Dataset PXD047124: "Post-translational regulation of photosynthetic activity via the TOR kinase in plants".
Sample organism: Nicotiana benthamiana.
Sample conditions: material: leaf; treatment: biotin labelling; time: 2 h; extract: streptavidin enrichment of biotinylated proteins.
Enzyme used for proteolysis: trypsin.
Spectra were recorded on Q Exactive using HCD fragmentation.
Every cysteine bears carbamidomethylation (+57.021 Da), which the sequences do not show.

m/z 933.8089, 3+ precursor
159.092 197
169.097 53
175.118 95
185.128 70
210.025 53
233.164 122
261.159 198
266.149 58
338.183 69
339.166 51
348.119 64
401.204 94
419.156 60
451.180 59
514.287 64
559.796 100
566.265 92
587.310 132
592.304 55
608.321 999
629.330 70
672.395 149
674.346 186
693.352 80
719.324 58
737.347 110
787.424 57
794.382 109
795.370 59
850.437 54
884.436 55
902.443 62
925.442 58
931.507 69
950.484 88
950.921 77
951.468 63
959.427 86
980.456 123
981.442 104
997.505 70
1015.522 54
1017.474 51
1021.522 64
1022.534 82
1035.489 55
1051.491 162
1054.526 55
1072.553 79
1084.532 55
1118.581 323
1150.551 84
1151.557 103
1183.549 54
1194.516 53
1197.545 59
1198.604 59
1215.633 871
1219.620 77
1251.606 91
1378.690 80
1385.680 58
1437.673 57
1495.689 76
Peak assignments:
ion	m/z
y6	587.310
y7 +S	674.346
y8 +L	787.424
y9 +Y	950.484
y10 +A	1021.522
y11 +P	1118.581
y11 2+	559.796
y12 +P	1215.633
y12 2+	608.321
y13 +Y	1378.690
b2 +LA	185.128
b4 +TD	401.204
b5 +I	514.287
b9	902.443
b10 +L	1015.522
b11 +G	1072.553
b12 +F	1219.620
y12-NH3	1198.604
y21-NH3 2+	1084.532
b9-H2O	884.436
b10-H2O	997.505
b11-H2O	1054.526
internal PA	169.097
internal PPA	266.149
internal PPAYLS	629.330
y10 isotope	1022.534
Matches:
1) LATDITADTLGFTTYPPAYLSPQASGK 99%
Calculated monoisotopic mass: 2798.4014 Da; Matched intensity: 55%; Cleavages seen: 15 of 26; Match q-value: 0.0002; Measured neutral mass: 2798.405 Da; Residues the ladder does not order: L1-A2, T3-D4, T6-T9, P22-K27